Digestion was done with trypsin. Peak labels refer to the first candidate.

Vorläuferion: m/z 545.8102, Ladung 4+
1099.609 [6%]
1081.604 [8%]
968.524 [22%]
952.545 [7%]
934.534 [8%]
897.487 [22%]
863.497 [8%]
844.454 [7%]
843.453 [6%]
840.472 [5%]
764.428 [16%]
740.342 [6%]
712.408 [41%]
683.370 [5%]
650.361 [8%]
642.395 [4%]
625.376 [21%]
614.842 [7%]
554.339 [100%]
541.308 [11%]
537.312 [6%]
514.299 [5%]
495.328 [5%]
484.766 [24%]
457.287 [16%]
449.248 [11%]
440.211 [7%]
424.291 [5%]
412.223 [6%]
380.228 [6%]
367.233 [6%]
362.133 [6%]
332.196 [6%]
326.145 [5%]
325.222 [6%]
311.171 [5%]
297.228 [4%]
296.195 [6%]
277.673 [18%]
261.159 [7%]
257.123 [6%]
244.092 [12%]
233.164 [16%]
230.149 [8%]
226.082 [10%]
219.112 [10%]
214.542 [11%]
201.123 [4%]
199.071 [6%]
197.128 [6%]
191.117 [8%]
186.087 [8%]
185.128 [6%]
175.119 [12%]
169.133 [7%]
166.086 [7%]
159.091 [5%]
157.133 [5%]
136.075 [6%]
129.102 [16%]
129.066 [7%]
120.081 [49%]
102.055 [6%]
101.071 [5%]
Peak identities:
- 175.119: y1 +R
- 457.287: y4 +PGK
- 554.339: y5 +P
- 277.673: y5^2
- 625.376: y6 +A
- 712.408: y7 +S
- 840.472: y8 +Q
- 897.487: y9 +G
- 449.248: y9^2
- 968.524: y10 +A
- 484.766: y10^2
- 1081.604: y11 +I
- 541.308: y11^2
- 614.842: y12^2 +F
- 650.361: y13^2 +A
- 244.092: b2 +EN
- 683.370: b6
- 952.545: b9 +VVA
- 1099.609: b10 +F
- 537.312: y5-NH3
- 412.223: y8-NH3^2
- 226.082: b2-H2O
- 440.211: b4-H2O
- 764.428: b7-H2O
- 863.497: b8-H2O
- 934.534: b9-H2O
- 102.055: a1
- 129.066: int(AG)
- 157.133: int(IA-CO)
- 169.133: int(PV-CO)
- 185.128: int(IA)
- 186.087: int(GQ)
- 191.117: int(AF-CO)
- 197.128: int(PV)
- 219.112: int(AF)
- 230.149: int(TK)
- 233.164: int(FI-CO)
- 257.123: int(AGQ)
- 261.159: int(FI)
- 296.195: int(PVV)
- 325.222: int(KPV)
- 332.196: int(AFI)
- 367.233: int(PVVA)
- 380.228: int(PPGK)
- 424.291: int(KPVV)
- 514.299: int(PVVAF)
- 101.071: immonium Q
- 120.081: immonium F
Best match: ENITKPVVAFIAGQSAPPGKR (confidence 0.99)
Chemical formula: C98H162N28O28; Theoretical neutral mass: 2179.2113 Da; Matched intensity: 85%; Precursor neutral mass: 2179.212 Da; Residues whose order the peaks leave open: E1-N2, I3-P6, P18-K20